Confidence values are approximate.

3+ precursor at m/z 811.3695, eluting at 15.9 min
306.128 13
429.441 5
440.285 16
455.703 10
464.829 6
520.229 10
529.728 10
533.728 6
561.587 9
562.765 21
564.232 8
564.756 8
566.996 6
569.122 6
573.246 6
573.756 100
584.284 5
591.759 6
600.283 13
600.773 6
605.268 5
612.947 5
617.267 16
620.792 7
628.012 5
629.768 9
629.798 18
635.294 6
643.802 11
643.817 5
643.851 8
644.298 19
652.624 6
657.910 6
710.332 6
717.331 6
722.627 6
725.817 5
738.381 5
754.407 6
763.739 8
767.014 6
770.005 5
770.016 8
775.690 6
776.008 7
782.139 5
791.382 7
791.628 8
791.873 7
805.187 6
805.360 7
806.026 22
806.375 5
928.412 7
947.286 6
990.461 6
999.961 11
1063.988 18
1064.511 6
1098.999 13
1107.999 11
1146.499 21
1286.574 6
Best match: VLLNDQADDTGGSPSENRGAESEA
Conf.: 60%
Other possibilities: other, 40%
Ion assignments:
306.128 13 y3
429.441 5 ?
440.285 16 b4
455.703 10 ?
464.829 6 ?
520.229 10 ?
529.728 10 ?
533.728 6 ?
561.587 9 ?
562.765 21 ?
564.232 8 ?
564.756 8 y11-H2O^2+
566.996 6 ?
569.122 6 ?
573.246 6 ?
573.756 100 y11^2+
584.284 5 ?
591.759 6 ?
600.283 13 ?
600.773 6 ?
605.268 5 ?
612.947 5 ?
617.267 16 y12^2+
620.792 7 ?
628.012 5 ?
629.768 9 ?
629.798 18 ?
635.294 6 ?
643.802 11 ?
643.817 5 ?
643.851 8 ?
644.298 19 ?
652.624 6 ?
657.910 6 ?
710.332 6 ?
717.331 6 ?
722.627 6 ?
725.817 5 ?
738.381 5 ?
754.407 6 b7
763.739 8 ?
767.014 6 ?
770.005 5 ?
770.016 8 ?
775.690 6 ?
776.008 7 ?
782.139 5 ?
791.382 7 ?
791.628 8 ?
791.873 7 ?
805.187 6 ?
805.360 7 precursor-H2O^3+
806.026 22 ?
806.375 5 ?
928.412 7 ?
947.286 6 ?
990.461 6 b20-H2O^2+
999.961 11 ?
1063.988 18 b21^2+
1064.511 6 ?
1098.999 13 b22-NH3^2+
1107.999 11 ?
1146.499 21 y11
1286.574 6 b13

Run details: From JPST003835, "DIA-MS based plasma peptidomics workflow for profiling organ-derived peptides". Organism(s): Mus musculus. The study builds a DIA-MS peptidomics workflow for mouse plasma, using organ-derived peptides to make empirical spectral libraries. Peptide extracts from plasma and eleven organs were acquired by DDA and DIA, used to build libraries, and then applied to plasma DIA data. Recorded for this sample: material: pancreas; extract: endogenous peptide extract. The workflow contained no protease digestion step. Acquisition was done on timsTOF HT.